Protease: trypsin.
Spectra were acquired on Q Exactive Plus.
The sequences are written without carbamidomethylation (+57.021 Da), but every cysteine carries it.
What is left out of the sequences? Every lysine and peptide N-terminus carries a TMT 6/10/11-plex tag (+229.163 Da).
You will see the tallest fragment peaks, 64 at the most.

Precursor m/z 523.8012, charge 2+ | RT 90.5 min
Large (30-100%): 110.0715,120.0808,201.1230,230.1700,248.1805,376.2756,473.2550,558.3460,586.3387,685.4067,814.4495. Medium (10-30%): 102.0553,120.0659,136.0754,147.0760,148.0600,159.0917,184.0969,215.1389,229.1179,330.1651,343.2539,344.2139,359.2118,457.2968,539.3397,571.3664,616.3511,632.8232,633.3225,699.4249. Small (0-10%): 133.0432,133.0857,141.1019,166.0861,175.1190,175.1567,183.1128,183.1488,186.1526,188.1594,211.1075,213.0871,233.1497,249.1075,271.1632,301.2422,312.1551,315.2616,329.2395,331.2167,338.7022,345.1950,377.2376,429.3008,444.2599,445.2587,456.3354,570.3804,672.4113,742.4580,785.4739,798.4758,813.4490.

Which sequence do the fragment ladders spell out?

The 2+ precursor at m/z 523.8012 corresponds to a neutral mass of 1045.588 Da.

Take a proton (1.007) as the start and read the b series from the N-terminus:
b1 359.2118: +358.2045 = E with the terminal +229.16
b2 473.2550: +114.0432 = N
b3 586.3387: +113.0837 = L/I
b4 699.4249: +113.0862 = L/I
b5 814.4495: +115.0246 = D
Beyond the last b ion, up to the whole peptide (MH+, less water): 214.14 = possibly L/I + T

Putting the steps together: ENLLD[214.14]. This is not a full sequence. Leu and Ile weigh the same, so both are written L.

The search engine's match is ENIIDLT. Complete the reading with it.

214.14 = LT (calculated 214.132)
Total: 1045.586 Da calculated, 1045.588 Da from the precursor.

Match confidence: high, 98%
Fragment ions:
- y1+, 120.0659
- y2+, 233.1497
- b1+, 359.2118
- b2+, 473.2550
- b3+, 586.3387
- b4+, 699.4249
- b5+, 814.4495
- y1-H2O+, 102.0553
- y2-H2O+, 215.1389
- y3-H2O+, 330.1651
- a1+, 331.2167
- a2+, 445.2587
- a3+, 558.3460
- cleaved tag, 230.1700